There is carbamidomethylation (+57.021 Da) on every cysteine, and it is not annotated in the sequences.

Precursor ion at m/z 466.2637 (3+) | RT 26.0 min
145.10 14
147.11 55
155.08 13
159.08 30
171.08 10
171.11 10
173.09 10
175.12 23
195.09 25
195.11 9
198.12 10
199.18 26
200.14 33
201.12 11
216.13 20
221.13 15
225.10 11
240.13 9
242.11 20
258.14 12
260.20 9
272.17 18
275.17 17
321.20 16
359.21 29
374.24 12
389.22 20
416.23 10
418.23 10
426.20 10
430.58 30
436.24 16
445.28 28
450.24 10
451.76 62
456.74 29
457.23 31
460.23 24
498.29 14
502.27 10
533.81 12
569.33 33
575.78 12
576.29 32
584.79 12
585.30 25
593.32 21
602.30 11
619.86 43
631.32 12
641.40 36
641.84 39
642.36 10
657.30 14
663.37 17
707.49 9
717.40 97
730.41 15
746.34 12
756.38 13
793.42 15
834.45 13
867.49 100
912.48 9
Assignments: y1 (147.11), y2 (275.17), y3 (374.24), y4 (445.28), y6 (641.40), y6^2+ (321.20), y8 (867.49), y9^2+ (498.29), y10^2+ (533.81), y11^2+ (569.33), y12^2+ (619.86), y13^2+ (663.37), b2 (159.08), b8 (756.38), y2-NH3 (258.14), b3-H2O (242.11)
Top hit: ASTAAKPEPVAVQK (99%)
Formula: C61H105N17O20 | Monoisotopic mass: 1395.7722 Da | Error: -2.1 ppm | Matched intensity: 33% | Protein match: PDZ and LIM domain 5 (Pdlim5, A0A8C2N4Q4) | Measured neutral mass: 1395.769 Da | Residues the ladder does not order: P7-E8, P9-V10

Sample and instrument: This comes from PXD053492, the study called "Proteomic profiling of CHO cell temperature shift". Species sampled: Cricetulus griseus. The sample: strain: CHO-K1 (monoclonal antibody producing); material: cells; medium: SFM-II; treatment: temperature shift to 31 °C. The protease here was trypsin. For these measurements the instrument was Orbitrap Eclipse and fragmentation was done by HCD.